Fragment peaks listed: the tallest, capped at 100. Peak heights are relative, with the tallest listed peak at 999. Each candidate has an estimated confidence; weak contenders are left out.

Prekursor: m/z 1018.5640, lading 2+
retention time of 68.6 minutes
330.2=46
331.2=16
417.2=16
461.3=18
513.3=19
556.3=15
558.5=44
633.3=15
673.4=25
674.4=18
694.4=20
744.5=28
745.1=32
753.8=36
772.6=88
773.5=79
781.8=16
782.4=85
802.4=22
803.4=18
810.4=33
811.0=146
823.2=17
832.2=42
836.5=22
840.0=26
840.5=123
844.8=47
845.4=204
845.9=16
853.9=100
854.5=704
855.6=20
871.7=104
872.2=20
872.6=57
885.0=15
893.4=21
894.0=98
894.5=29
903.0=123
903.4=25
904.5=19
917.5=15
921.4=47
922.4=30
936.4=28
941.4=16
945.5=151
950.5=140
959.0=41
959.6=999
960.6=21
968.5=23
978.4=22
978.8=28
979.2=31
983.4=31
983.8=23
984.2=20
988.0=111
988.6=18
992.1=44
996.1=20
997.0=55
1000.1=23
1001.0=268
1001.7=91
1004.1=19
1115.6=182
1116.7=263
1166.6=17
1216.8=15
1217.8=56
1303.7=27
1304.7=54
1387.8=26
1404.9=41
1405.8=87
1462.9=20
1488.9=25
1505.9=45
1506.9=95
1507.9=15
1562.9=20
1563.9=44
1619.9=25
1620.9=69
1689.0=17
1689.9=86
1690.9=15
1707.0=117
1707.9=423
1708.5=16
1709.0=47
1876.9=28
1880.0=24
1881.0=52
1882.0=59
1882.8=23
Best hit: (tmtpro)-RVLVVEDTSTTGGSPLT, probability 99%
Formula: C81[13C]7H151N21[15N]2O31
Monoisotopic mass: 2035.1122 Da
Share of listed intensity explained: 15%
Protein match: Orotate phosphoribosyltransferase (pyrE, A0A291QC38)
Residues: 117-133
Neutral mass: 2035.113 Da
Cleavage: one end was not made by the enzyme
Order not fixed by the main ion series: R1-V4, E6-D7, P15-T17
Labelled peaks: y3 330.2, b4 772.6, y9-H2O 802.4, b5 871.7, y10-H2O 903.4, y10 921.4, y10+i 922.4, b6-NH3 983.8, b7 1115.6, b8 1216.8, b9 1303.7, b10-NH3 1387.8, b10 1404.9, b11-NH3 1488.9, b11 1505.9, b12 1562.9, b13 1619.9, b14-H2O 1689.0, b14-NH3 1689.9, b14-NH3+i 1690.9, b14 1707.0

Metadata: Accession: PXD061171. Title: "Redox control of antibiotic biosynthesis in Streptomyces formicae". Organism of origin: Streptomyces formicae. Sample conditions: material: whole-cell biomass; medium: SFM agar; time: 5 days growth. The protease used was trypsin. MS2 spectra: CID, acquired on Orbitrap Eclipse. Low-resolution MS/MS; allow 0.5 m/z on fragment masses.